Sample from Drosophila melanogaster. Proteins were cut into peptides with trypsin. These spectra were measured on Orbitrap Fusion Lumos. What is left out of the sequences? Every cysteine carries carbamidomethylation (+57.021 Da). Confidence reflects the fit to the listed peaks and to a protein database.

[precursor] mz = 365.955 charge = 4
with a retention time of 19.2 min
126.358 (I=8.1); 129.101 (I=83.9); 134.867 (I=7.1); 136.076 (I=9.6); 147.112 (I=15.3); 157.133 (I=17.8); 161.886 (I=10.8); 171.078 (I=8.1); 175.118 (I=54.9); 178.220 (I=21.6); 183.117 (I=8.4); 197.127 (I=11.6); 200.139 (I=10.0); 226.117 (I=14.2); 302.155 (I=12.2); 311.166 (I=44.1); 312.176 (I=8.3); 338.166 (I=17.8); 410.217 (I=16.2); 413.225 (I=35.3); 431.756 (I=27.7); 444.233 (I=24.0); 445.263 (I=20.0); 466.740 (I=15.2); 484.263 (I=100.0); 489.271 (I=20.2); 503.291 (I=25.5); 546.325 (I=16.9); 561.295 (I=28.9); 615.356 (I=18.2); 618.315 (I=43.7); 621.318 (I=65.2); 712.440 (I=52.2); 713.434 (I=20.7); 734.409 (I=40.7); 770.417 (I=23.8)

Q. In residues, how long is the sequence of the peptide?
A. 12 residues long.

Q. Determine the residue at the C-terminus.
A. Arginine, written R.

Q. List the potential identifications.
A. LQELDKLHATHR
Certainty: secure

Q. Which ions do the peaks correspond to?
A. 175.118 y1 +R; 312.176 y2 +H; 413.225 y3 +T; 484.263 y4 +A; 621.318 y5 +H; 311.166 y5^2+; 734.409 y6 +L; 431.756 y7^2+ +K; 489.271 b8^2+; 302.155 y5-H2O^2+

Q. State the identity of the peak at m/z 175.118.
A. m/z 175.118 is y1: the last residue (R), charge 1+.

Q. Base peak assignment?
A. At m/z 484.263: y4, corresponding to the last 4 residues (ATHR), charge 1+.

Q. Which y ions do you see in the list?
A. y1, y2, y3, y4, y5, y6 and y7.